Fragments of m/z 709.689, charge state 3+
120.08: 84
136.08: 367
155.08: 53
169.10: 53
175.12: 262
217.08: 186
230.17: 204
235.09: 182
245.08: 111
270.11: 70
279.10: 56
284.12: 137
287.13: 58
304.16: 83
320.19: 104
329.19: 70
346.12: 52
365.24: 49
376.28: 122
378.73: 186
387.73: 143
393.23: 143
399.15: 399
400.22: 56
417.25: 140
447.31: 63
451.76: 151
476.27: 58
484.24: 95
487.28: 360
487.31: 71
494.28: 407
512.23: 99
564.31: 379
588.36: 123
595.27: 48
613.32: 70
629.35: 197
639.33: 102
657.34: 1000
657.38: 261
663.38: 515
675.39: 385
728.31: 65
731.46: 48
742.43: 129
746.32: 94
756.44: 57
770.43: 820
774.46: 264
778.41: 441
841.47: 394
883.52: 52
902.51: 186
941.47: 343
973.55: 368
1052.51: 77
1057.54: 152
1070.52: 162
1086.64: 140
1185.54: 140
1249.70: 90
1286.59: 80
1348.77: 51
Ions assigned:
- y1, 175.12
- y2, 304.16
- y3, 417.25
- y4, 564.31
- y5, 663.38
- y6, 778.41
- y7, 941.47
- y8, 1070.52
- y9, 1185.54
- y10, 1286.59
- b1, 393.23
- b2, 494.28
- b3, 657.34
- b4, 770.43
- b5, 841.47
- b7, 1057.54
- y2-NH3, 287.13
- y3-NH3, 400.22
- y8-H2O, 1052.51
- b2-H2O, 476.27
- b3-H2O, 639.33
- a1, 365.24
- a3, 629.35
- a4, 742.43
- internal-TD, 217.08
- internal-DE, 245.08
- internal-YD, 279.10
- internal-TDE, 346.12
- imm F, 120.08
- imm Y, 136.08
- cleaved tag, 230.17
Likeliest peptide: (+229.16)-YTYLATDEYDVFLER (confidence 99%)
Formula: C96[13C]4H144N19[15N]O31; Bonds covered: 14 of 14; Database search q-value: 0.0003; From protein: Mitochondrial calcium uptake 3, isoform D (MICU3, A0A0B4KHF1); Location: 367-381

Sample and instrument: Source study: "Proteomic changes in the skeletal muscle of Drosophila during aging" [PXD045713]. Sample species: Drosophila melanogaster. Conditions of this sample: run type: fraction series; strain: w1118; material: thorax (skeletal muscle), male; mixed conditions: age 1 week and 8 weeks; fraction: 14. Protease: trypsin. MS2 spectra: HCD, acquired on Orbitrap Fusion.